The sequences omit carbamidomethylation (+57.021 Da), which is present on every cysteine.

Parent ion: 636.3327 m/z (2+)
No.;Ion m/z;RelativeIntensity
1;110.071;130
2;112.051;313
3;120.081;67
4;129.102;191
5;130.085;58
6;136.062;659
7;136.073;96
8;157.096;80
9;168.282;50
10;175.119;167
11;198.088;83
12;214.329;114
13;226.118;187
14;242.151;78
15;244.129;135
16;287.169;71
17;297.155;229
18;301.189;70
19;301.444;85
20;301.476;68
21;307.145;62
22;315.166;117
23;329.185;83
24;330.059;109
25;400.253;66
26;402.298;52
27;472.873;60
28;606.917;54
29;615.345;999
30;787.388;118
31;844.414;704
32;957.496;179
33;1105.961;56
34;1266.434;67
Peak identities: [(175.119, "y1"), (615.345, "y5"), (787.388, "y7"), (844.414, "y8"), (957.496, "y9"), (157.096, "b2"), (244.129, "b3"), (315.166, "b4"), (226.118, "b3-18"), (297.155, "b4-18"), (129.102, "a2"), (287.169, "a4"), (242.151, "AIG internal")]
Possible peptides: {"VGSAIGGDPETLR": "99%"}
Elemental formula: C53H90N16O20
Share of listed intensity explained: 58%
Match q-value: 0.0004
Neutral mass: 1270.651 Da

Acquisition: Species of origin: Sus scrofa domesticus. Protease: trypsin. Spectra were acquired by HCD fragmentation; the instrument was Q Exactive HF.